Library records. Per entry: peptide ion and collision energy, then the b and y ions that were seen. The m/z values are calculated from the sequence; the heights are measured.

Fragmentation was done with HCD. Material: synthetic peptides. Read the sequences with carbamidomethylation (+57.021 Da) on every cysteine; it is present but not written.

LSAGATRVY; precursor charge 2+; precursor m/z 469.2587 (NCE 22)
BEGIN PEAKS
(737.394 100%) y7
(666.357 59%) y6
(201.123 57%) b2
(824.426 47%) y8
(538.298 22%) y4
(369.201 21%) y7^2
(609.336 15%) y5
(182.081 12%) y1
(412.717 10%) y8^2
(329.182 8%) b4
(756.436 8%) b8
(378.722 6%) b8^2
(400.219 4%) b5
(437.251 4%) y3
(657.368 4%) b7
(272.160 3%) b3
(281.150 3%) y2
END PEAKS

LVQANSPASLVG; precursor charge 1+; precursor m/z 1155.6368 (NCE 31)
BEGIN PEAKS
(543.314 100%) y6
(613.330 66%) b6
(341.218 64%) b3
(412.255 28%) b4
(868.452 23%) b9
(526.298 22%) b5
(213.160 19%) b2
(781.420 14%) b8
(981.536 14%) b10
END PEAKS

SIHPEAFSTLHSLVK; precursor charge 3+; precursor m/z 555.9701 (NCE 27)
BEGIN PEAKS
(664.864 100%) y12^2
(338.182 55%) b3
(583.356 27%) y5
(147.113 26%) y1
(733.394 22%) y13^2
(760.399 15%) b14^2
(635.315 14%) b6
(696.440 11%) y6
(782.383 11%) b7
(884.520 11%) y8
(292.182 10%) y5^2
(446.297 9%) y4
(610.807 9%) b11^2
(797.488 9%) y7
(1102.625 9%) y10
(201.123 5%) b2
(246.181 4%) y2
(399.248 4%) y7^2
(616.338 4%) y11^2
(869.415 4%) b8
(970.463 4%) b9
(348.724 3%) y6^2
(442.764 3%) y8^2
(551.816 3%) y10^2
END PEAKS

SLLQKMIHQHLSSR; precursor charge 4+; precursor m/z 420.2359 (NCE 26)
BEGIN PEAKS
(493.273 100%) y12^3
(618.835 65%) y10^2
(554.788 25%) y9^2
(201.123 23%) b2
(432.725 22%) y7^2
(349.183 21%) y3
(599.326 14%) y5
(462.267 13%) y4
(489.267 13%) y8^2
(530.968 12%) y13^3
(455.579 10%) y11^3
(682.864 8%) y11^2
(727.385 7%) y6
(300.167 5%) y5^2
(412.893 5%) y10^3
(608.835 5%) b10^2
(864.443 5%) y7
(364.196 4%) y6^2
(175.119 3%) y1
(262.151 3%) y2
(231.637 2%) y4^2
(701.401 2%) b6
(977.528 2%) y8
END PEAKS

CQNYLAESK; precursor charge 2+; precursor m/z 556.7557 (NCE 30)
BEGIN PEAKS
(824.415 100%) y7
(234.145 63%) y2
(434.225 63%) y4
(289.096 40%) b2
(147.113 39%) y1
(547.309 39%) y5
(710.372 33%) y6
(363.187 20%) y3
(403.139 18%) b3
(566.203 13%) b4
(952.473 11%) y8
(679.287 5%) b5
(966.399 5%) b8
END PEAKS

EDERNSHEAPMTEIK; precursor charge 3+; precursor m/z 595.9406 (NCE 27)
BEGIN PEAKS
(499.202 100%) b8^2
(763.812 98%) b13^2
(534.721 96%) b9^2
(718.380 57%) y6
(434.681 46%) b7^2
(260.197 43%) y2
(789.417 37%) y7
(918.460 37%) y8
(147.113 36%) y1
(820.354 20%) b14^2
(1068.434 19%) b9
(359.694 15%) y6^2
(245.077 9%) b2
(699.291 8%) b12^2
(731.295 7%) b6
(528.263 6%) y9^2
(648.767 6%) b11^2
(997.397 6%) b8
END PEAKS

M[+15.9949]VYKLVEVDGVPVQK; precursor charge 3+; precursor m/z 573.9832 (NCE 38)
BEGIN PEAKS
(471.293 100%) y4
(275.171 27%) y2
(410.174 16%) b3
(742.409 16%) y7
(247.111 14%) b2
(627.382 10%) y6
(374.240 9%) y3
(651.353 9%) b5
(147.113 8%) y1
(236.150 7%) y4^2
(538.269 5%) b4
(750.422 5%) b6
(879.464 5%) b7
(326.180 4%) b5^2
(570.361 4%) y5
(841.478 4%) y8
(970.520 2%) y9
(138.089 1%) y2^2
END PEAKS

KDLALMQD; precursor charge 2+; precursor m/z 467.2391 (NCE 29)
BEGIN PEAKS
(541.334 100%) b5
(672.375 51%) b6
(262.103 33%) y2
(134.045 27%) y1
(428.250 19%) b4
(357.213 17%) b3
(393.144 16%) y3
(244.129 13%) b2
(800.433 6%) b7
(336.691 2%) b6^2
(506.228 2%) y4
END PEAKS

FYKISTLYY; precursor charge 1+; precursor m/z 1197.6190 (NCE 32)
BEGIN PEAKS
(552.318 100%) b4
(740.398 39%) b6
(439.234 28%) b3
(311.139 23%) b2
(853.482 21%) b7
(639.350 19%) b5
(345.145 11%) y2
(1016.545 7%) b8
END PEAKS

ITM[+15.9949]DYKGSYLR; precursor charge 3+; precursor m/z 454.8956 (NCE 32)
BEGIN PEAKS
(595.320 100%) y5
(625.298 42%) y10^2
(723.415 37%) y6
(1001.505 27%) y8
(886.478 21%) y7
(175.119 19%) y1
(574.774 17%) y9^2
(443.743 15%) y7^2
(501.256 12%) y8^2
(538.298 9%) y4
(215.139 8%) b2
(362.211 8%) y6^2
(451.266 8%) y3
(288.203 5%) y2
(477.201 2%) b4
END PEAKS

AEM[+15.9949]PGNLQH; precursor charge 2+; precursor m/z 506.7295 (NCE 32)
BEGIN PEAKS
(665.337 100%) y6
(201.087 40%) b2
(156.077 30%) y1
(348.122 20%) b3
(568.284 15%) y5
(406.690 14%) y7^2
(333.172 12%) y6^2
(511.262 10%) y4
(812.372 8%) y7
(397.219 4%) y3
END PEAKS